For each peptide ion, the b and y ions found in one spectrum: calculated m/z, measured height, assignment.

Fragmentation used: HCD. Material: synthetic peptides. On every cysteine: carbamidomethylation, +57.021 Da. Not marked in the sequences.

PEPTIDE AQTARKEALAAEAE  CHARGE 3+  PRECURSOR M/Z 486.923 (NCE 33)
148.060 999 y1
200.103 280 b2
219.098 380 y2
301.151 50 b3
393.217 20 b7++
428.735 50 b8++
485.277 50 b9++
520.796 120 b10++
528.289 30 b5
556.315 140 b11++
620.836 160 b12++
656.354 60 b13++
785.426 30 b7
856.464 50 b8
969.548 40 b9
1040.585 40 b10
1111.622 10 b11

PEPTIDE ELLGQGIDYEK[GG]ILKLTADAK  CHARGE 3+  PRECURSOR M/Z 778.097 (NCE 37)
147.113 420 y1
218.150 999 y2
243.134 979 b2
333.177 300 y3
404.214 260 y4
505.262 539 y5
607.877 200 y10++
618.346 549 y6
672.398 140 y11++
746.441 500 y7
753.930 350 y12++
811.443 539 y13++
859.525 509 y8
867.985 160 y14++
896.496 599 y15++
972.609 380 y9
989.036 400 y17++
1045.578 180 y18++
1343.789 200 y11
1621.880 140 y13

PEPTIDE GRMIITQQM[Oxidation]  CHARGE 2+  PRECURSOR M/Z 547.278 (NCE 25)
166.053 759 y1
214.130 30 b2
294.112 400 y2
345.170 30 b3
400.726 40 b7++
422.170 70 y3
458.254 330 b4
464.755 50 b8++
523.218 310 y4
571.338 999 b5
636.302 110 y5
672.386 350 b6
800.445 749 b7
928.503 579 b8

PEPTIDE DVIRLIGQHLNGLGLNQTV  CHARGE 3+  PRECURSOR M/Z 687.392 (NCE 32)
110.071 80 H immonium
118.086 90 y1
215.103 50 b2
219.134 300 y2
347.193 20 y3
484.288 20 b4
516.801 200 b9++
573.343 110 b10++
583.320 20 y11++
597.372 30 b5
630.365 170 b11++
658.875 330 b12++
710.456 80 b6
715.417 280 b13++
743.928 999 b14++
744.425 779 y7
767.477 20 b7
800.470 330 b15++
857.492 380 b16++
866.995 30 y16++
895.536 140 b8
921.521 160 b17++
1032.595 50 b9
1145.679 30 b10
1259.722 10 b11

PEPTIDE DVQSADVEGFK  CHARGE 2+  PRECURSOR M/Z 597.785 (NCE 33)
147.113 739 y1
215.103 639 b2
294.181 180 y2
343.161 260 b3
351.203 699 y3
430.193 60 b4
480.245 539 y4
490.738 50 y9++
501.230 30 b5
579.314 440 y5
694.341 400 y6
765.378 430 y7
852.410 999 y8
980.468 300 y9

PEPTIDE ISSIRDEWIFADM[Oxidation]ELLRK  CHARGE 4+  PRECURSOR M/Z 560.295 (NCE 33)
147.113 140 y1
201.123 269 b2
265.195 21 y4++
303.214 129 y2
403.234 161 y6++
416.298 129 y3
460.747 204 y7++
494.248 107 b8++
496.266 236 y8++
529.382 150 y4
550.790 21 b9++
569.800 569 y9++
613.314 21 y14+++
626.342 129 y10++
651.008 32 y15+++
658.425 172 y5
680.019 483 y16+++
709.030 999 y17+++
719.382 43 y11++
801.410 107 b7
805.460 129 y6
919.467 21 y14++
920.487 247 y7
987.489 677 b8
991.524 311 y8
1019.525 21 y16++
1100.573 43 b9
1138.593 236 y9

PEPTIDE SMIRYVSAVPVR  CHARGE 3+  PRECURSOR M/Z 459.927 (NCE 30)
175.119 220 y1
186.124 160 y3++
219.080 60 b2
235.658 20 y4++
244.636 10 b4++
274.187 60 y2
326.168 20 b5++
371.240 999 y3
375.702 10 b6++
419.218 20 b7++
470.309 150 y4
488.265 90 b4
523.809 60 y9++
541.346 150 y5
580.351 639 y10++
628.378 340 y6
645.871 80 y11++
651.328 120 b5
750.397 70 b6
837.429 80 b7
908.466 360 b8
1007.534 20 b9

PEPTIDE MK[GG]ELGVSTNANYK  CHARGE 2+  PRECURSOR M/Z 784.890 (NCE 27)
147.113 70 y1
310.176 110 y2
374.186 430 b2
424.219 140 y3
495.256 120 y4
503.228 470 b3
609.299 90 y5
616.312 260 b4
673.334 110 b5
710.347 150 y6
711.838 30 b12++
719.370 270 y12++
772.402 290 b6
797.379 729 y7
859.434 70 b7
896.447 180 y8
953.469 999 y9
960.482 40 b8
1066.553 659 y10
1195.595 999 y11
1259.605 40 b11

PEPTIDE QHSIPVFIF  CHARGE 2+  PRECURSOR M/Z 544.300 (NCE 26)
166.086 220 y1
266.125 20 b2
279.170 220 y2
282.150 20 b5++
331.685 20 b6++
353.157 10 b3
405.219 240 b7++
426.239 20 y3
461.761 50 b8++
466.241 120 b4
622.360 40 y5
662.362 290 b6
809.430 999 b7
922.515 150 b8

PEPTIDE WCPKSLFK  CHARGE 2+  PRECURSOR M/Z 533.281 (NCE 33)
147.113 140 y1
294.181 90 y2
347.117 270 b2
360.226 40 y6++
407.265 40 y3
440.241 110 y7++
494.297 130 y4
622.392 50 y5
719.445 999 y6
772.381 20 b6
879.476 100 y7
919.449 20 b7

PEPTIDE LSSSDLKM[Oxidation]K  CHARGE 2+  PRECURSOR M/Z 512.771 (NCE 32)
147.113 120 y1
201.123 539 b2
268.167 20 y4++
294.148 290 y2
325.681 40 y5++
369.197 170 y6++
375.187 70 b4
412.713 669 y7++
422.243 190 y3
456.229 999 y8++
490.214 110 b5
535.327 290 y4
603.298 20 b6
650.354 190 y5
737.386 340 y6
824.418 889 y7
878.429 20 b8
911.450 769 y8

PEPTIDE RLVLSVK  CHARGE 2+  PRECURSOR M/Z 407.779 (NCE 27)
147.113 999 y1
246.181 180 y2
270.192 10 b2
285.192 50 b5++
333.213 90 y3
369.261 90 b3
446.297 40 y4
482.345 240 b4
545.366 30 y5
569.377 849 b5
658.450 30 y6
668.445 809 b6

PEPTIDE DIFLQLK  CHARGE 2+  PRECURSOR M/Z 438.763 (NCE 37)
147.113 461 y1
229.118 384 b2
260.197 922 y2
388.255 461 y3
501.340 692 y4
648.408 999 y5

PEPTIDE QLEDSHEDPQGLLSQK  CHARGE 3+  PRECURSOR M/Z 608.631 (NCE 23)
147.113 64 y1
242.150 129 b2
275.171 32 y2
294.689 21 y5++
323.200 54 y6++
362.203 215 y3
420.180 11 b7++
435.756 924 y8++
475.287 376 y4
477.694 118 b8++
486.219 43 b4
493.269 21 y9++
526.220 140 b9++
573.251 21 b5
588.372 140 y5
590.249 43 b10++
626.320 54 y11++
645.393 999 y6
669.836 376 y12++
675.302 32 b12++
710.310 11 b6
727.350 365 y13++
773.452 86 y7
775.360 21 b14++
791.871 956 y14++
839.389 11 b15++
848.413 215 y15++
870.504 387 y8
954.380 64 b8
985.531 75 y9
1051.433 21 b9
1114.574 43 y10